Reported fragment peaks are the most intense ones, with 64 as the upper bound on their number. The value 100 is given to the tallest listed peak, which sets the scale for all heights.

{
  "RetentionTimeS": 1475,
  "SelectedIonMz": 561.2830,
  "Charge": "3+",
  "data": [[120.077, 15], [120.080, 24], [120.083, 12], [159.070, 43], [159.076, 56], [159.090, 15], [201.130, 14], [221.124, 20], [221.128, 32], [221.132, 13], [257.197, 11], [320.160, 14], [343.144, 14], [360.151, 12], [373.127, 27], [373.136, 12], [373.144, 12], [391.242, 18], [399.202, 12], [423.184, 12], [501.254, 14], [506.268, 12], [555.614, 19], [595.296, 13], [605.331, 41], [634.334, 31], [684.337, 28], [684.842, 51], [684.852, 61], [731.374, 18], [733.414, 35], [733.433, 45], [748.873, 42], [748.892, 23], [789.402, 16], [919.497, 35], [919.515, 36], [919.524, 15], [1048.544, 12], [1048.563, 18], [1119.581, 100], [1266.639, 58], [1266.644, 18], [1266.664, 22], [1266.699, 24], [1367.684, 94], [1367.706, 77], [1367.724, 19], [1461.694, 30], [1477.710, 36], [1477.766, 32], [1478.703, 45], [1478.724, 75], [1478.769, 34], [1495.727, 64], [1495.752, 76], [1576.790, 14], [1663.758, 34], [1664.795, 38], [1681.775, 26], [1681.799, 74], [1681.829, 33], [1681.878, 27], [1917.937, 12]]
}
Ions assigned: F immonium 120.080, a2+ 159.076, W immonium 159.090, int(TFA) 320.160, y3+ 391.242, y4+ 506.268, parent-NH3+++ 555.614, y5+ 605.331, y6+ 733.433, y7+ 919.515, y8+ 1048.544, y9+ 1119.581, y10+ 1266.664, y11+ 1367.706, y12-H2O+ 1477.766, y12-NH3+ 1478.724, y12-H2O+ isotope 1478.769, y12+ 1495.752, parent+ 1681.829
Best hit: DAQTFAEWKVDMLK, secure
Formula: C76H116N18O23S; Monoisotopic mass: 1680.8181 Da; Precursor mass error: +5.4 ppm; Backbone bonds with an ion: 10 of 13; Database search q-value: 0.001; Neutral mass: 1680.827 Da; Order not shown by the fragments: D1-A2, M12-K14

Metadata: Sample organism: Homo sapiens. Recorded for this sample: run type: fraction series; strain: IHW09061; material: HLA-homozygous B lymphoblastoid cells; medium: RPMI with 15% fetal bovine serum and sodium pyruvate; extract: HLA-DQ-bound peptides (SPVL3 antibody affinity eluate); fraction: RP-HPLC fraction 23. Protease treatment was omitted before the peptides were measured. Acquisition was done on TripleTOF 5600.